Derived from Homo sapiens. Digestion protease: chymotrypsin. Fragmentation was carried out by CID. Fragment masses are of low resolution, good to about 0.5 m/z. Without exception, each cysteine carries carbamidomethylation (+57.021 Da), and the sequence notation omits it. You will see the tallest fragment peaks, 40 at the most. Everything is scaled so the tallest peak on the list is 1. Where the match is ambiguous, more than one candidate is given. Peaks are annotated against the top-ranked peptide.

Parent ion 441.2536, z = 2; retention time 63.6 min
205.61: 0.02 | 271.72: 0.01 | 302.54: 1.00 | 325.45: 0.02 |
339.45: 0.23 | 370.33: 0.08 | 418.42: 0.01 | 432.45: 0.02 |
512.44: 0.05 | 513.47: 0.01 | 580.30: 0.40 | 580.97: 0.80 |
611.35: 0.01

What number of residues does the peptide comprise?
A total of 7 residues.

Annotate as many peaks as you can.
* 302.54 = y2
* 512.44 = y4
* 370.33 = b3
* 580.30 = b5
* 339.45 = b6 2+
* 513.47 = y4 isotope

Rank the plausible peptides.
{"NRVPIPW": "near certain, 99%"}